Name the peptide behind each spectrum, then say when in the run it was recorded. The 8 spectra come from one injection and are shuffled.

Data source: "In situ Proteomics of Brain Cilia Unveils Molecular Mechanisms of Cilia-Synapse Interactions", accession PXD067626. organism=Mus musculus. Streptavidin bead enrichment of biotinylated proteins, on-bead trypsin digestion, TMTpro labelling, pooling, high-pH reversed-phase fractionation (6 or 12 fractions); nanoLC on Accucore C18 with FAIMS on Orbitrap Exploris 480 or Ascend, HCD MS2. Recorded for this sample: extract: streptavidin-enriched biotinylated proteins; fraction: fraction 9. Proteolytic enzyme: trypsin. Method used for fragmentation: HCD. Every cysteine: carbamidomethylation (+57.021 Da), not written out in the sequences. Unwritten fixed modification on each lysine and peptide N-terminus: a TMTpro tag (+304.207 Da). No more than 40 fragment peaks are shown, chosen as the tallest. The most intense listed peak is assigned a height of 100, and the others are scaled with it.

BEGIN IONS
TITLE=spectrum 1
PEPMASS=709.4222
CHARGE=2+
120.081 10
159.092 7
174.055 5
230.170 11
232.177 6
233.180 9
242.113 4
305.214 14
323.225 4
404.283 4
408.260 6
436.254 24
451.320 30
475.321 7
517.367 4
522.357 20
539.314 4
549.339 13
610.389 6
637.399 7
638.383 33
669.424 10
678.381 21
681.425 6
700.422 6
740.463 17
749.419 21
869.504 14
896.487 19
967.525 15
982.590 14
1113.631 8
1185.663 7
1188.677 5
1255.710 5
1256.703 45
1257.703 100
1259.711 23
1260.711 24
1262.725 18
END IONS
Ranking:
1. MLEAFAK: very high
What each peak is:
120.08	F immonium
305.21	whole tag
408.26	a1
436.25	b1
451.32	y1
522.36	y2
549.34	b2
669.42	y3
678.38	b3
700.42	parent-H2O++
740.46	y4
749.42	b4
869.50	y5
896.49	b5
967.53	b6
982.59	y6
Recorded at 68.6 min

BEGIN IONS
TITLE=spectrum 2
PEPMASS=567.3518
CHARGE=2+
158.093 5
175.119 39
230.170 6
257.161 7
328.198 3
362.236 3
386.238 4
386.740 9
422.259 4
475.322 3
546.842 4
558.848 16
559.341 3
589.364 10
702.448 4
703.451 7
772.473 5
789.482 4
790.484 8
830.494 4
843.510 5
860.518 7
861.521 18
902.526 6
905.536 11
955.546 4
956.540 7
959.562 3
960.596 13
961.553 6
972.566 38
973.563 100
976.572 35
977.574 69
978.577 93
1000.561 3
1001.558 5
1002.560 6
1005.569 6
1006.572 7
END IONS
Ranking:
1. GLNISAVR: very high
What each peak is:
158.09	y1-NH3
175.12	y1
257.16	y2-NH3
328.20	y3-NH3
362.24	b1
386.74	y7++
475.32	b2
589.36	b3
702.45	b4
772.47	y7
789.48	b5
860.52	b6
Recorded at 38.7 min

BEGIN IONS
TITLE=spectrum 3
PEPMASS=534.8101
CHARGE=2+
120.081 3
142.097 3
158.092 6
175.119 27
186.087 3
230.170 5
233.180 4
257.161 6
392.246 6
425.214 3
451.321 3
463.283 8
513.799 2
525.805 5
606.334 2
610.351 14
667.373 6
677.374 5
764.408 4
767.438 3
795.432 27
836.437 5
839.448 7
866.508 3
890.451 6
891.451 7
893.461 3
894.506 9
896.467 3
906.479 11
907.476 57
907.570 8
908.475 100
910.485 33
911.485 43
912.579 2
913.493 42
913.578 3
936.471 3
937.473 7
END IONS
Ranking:
1. SAFGQVR: very high
What each peak is:
120.08	F immonium
158.09	y1-NH3
175.12	y1
257.16	y2-NH3
392.25	b1
463.28	b2
525.81	parent-H2O++
606.33	y5
610.35	b3
667.37	b4
677.37	y6
767.44	a5
795.43	b5
866.51	a6
894.51	b6
Recorded at 19.4 min

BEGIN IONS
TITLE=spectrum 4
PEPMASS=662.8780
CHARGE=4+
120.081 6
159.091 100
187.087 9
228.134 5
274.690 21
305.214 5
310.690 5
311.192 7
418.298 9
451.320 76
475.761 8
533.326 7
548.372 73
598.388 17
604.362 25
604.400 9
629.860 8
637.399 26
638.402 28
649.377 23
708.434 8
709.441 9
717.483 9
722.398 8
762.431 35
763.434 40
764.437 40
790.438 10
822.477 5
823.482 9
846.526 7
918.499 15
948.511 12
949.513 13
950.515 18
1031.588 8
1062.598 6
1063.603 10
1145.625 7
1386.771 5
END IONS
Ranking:
1. LGEWQLNLQGINESTIPK: very high
What each peak is:
159.09	W immonium
228.13	internal-LN
274.69	y2++
305.21	whole tag
418.30	b1
451.32	y1
548.37	y2
604.36	b3
790.44	b4
918.50	b5
1031.59	b6
1145.63	b7
1386.77	b9
Recorded at 79.2 min

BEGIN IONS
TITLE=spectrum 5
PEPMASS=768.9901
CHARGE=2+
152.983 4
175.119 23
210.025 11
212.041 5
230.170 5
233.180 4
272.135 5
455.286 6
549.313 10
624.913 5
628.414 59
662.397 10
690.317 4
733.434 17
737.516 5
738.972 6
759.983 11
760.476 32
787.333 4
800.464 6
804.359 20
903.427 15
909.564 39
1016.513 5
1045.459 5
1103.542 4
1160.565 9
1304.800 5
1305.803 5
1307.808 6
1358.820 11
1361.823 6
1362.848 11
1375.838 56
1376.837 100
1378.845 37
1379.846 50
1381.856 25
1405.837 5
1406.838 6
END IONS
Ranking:
1. KGDLLLNR: high
What each peak is:
175.12	y1
272.14	y2-NH3
455.29	internal-DLLL
624.91	b6++
628.41	y5
737.52	b1
759.98	parent-H2O++
760.48	parent-NH3++
800.46	y7
909.56	b3
1362.85	b7
Recorded at 46.1 min

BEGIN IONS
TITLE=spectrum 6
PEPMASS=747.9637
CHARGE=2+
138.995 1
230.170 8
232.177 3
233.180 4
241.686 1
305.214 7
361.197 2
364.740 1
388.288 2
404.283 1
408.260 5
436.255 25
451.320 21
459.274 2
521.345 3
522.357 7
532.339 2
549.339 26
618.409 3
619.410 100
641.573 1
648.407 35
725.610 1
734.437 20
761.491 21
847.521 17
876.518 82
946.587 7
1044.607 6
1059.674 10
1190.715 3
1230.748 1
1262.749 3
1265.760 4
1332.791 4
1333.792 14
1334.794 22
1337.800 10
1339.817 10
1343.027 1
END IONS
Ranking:
1. MLVIDPAK: very high
What each peak is:
305.21	whole tag
408.26	a1
436.26	b1
451.32	y1
521.35	a2
522.36	y2
549.34	b2
619.41	y3
648.41	b3
734.44	y4
761.49	b4
847.52	y5
876.52	b5
946.59	y6
1044.61	b7
1059.67	y7
Recorded at 67.7 min

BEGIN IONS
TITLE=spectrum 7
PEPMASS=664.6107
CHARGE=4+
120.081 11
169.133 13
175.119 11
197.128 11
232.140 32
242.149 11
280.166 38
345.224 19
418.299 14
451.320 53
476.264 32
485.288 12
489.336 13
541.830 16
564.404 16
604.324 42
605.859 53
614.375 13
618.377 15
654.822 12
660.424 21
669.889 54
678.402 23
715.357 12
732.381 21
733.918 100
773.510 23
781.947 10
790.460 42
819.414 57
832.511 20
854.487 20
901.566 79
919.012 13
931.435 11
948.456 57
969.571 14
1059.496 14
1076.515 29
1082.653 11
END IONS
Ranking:
1. IAEITHLQQQLQESQQMLGR: very high
What each peak is:
175.12	y1
232.14	y2
242.15	internal-LQ
345.22	y3
418.30	b1
476.26	y4
485.29	b6++
489.34	b2
541.83	b7++
604.32	y5
605.86	b8++
618.38	b3
669.89	b9++
715.36	y6-NH3
732.38	y6
733.92	b10++
781.95	b11-NH3++
790.46	b11++
819.41	y7
832.51	b5
854.49	b12++
919.01	b13++
931.44	y8-NH3
948.46	y8
969.57	b6
1059.50	y9-NH3
1076.52	y9
1082.65	b7
Recorded at 77.9 min

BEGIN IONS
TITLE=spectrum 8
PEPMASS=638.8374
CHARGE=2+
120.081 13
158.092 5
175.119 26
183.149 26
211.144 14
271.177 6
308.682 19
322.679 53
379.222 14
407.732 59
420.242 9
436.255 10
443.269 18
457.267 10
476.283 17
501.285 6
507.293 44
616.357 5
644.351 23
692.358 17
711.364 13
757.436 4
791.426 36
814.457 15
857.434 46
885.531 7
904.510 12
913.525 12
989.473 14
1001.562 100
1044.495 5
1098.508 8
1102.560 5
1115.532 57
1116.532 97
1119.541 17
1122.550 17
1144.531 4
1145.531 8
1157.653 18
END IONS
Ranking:
1. DSGFFMLR: high
What each peak is:
120.08	F immonium
158.09	y1-NH3
175.12	y1
271.18	y2-NH3
420.24	b1
711.36	b4
857.43	y7
989.47	b6
1102.56	b7
Recorded at 68.0 min